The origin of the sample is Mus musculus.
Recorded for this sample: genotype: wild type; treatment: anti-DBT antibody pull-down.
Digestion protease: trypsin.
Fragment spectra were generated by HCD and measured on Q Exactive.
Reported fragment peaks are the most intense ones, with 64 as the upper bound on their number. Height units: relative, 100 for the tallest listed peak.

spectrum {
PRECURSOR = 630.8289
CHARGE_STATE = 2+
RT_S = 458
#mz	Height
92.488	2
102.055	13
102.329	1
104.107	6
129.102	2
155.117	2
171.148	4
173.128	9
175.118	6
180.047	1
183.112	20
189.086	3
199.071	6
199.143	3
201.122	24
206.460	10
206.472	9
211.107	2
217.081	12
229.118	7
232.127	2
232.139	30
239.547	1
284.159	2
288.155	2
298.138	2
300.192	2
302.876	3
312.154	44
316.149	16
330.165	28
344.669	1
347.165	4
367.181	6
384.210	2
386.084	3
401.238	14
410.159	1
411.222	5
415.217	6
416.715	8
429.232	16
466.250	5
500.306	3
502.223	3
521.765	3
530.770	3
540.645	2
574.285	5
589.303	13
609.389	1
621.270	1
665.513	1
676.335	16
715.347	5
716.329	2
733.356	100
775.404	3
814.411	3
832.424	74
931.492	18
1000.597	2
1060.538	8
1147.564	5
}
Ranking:
  LSEVVGSGK(+57.02)DGR 75%
  other 25%
Measured neutral mass: 1259.643 Da
Peak labels:
m/z 175.118: y1
m/z 232.139: y2
m/z 347.165: y3
m/z 589.303: y5
m/z 676.335: y6
m/z 733.356: y7
m/z 367.181: y7(2+)
m/z 832.424: y8
m/z 416.715: y8(2+)
m/z 931.492: y9
m/z 466.250: y9(2+)
m/z 1060.538: y10
m/z 530.770: y10(2+)
m/z 1147.564: y11
m/z 574.285: y11(2+)
m/z 201.122: b2
m/z 330.165: b3
m/z 429.232: b4
m/z 715.347: y7-H2O
m/z 716.329: y7-NH3
m/z 814.411: y8-H2O
m/z 521.765: y10-H2O(2+)
m/z 183.112: b2-H2O
m/z 312.154: b3-H2O
m/z 411.222: b4-H2O
m/z 173.128: a2
m/z 401.238: a4
m/z 171.148: int. VV-CO
m/z 189.086: int. SE-CO
m/z 199.071: int. SE-H2O
m/z 199.143: int. VV
m/z 211.107: int. EV-H2O
m/z 217.081: int. SE
m/z 229.118: int. EV
m/z 298.138: int. SEV-H2O
m/z 316.149: int. SEV
m/z 415.217: int. SEVV
m/z 102.055: imm(E)